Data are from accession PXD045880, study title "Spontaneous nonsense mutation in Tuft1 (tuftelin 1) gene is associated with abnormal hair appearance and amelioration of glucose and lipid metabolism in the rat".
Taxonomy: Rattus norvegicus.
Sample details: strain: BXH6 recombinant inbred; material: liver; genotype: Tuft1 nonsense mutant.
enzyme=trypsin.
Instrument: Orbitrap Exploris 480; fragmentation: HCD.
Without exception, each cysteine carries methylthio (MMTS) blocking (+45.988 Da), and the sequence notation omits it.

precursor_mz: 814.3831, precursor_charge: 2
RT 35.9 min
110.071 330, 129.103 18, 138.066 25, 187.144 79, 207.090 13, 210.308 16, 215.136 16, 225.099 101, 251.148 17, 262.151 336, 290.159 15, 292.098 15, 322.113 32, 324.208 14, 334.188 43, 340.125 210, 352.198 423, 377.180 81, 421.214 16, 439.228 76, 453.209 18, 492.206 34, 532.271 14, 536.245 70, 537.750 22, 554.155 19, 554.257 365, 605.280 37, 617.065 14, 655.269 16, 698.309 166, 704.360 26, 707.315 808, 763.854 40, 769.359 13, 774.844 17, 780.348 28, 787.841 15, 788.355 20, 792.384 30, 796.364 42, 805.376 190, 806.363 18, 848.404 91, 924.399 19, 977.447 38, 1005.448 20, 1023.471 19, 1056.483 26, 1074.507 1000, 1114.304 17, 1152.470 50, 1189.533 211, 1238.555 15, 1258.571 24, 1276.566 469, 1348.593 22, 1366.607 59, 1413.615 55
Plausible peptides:
1. TLHSDPEGSVIDDSR [high, 99%]
Modified residues: none; Calculated mass: 1626.7485 Da; Error: +1.9 ppm; Bond coverage: 12 of 14; Order taken from the database: G8-S9, S14-R15
What each peak is: 110.071 imm H; 187.144 a2; 215.136 b2; 225.099 int. HS; 251.148 int. LH; 262.151 y2; 322.113 int. HSD-H2O; 324.208 a3; 334.188 b3-H2O; 340.125 int. HSD; 352.198 b3; 377.180 y3; 421.214 b4-H2O; 439.228 b4; 453.209 int. LHSD; 492.206 y4; 536.245 b5-H2O; 537.750 y10 2+; 554.257 b5; 605.280 y5; 698.309 y13-H2O 2+; 704.360 y6; 707.315 y13 2+; 763.854 y14 2+; 780.348 b7; 805.376 p-H2O 2+; 848.404 y8; 924.399 b9; 977.447 y9; 1005.448 b10-H2O; 1023.471 b10; 1056.483 y10-H2O; 1074.507 y10; 1189.533 y11; 1258.571 y12-H2O; 1276.566 y12; 1348.593 b13-H2O; 1366.607 b13; 1413.615 y13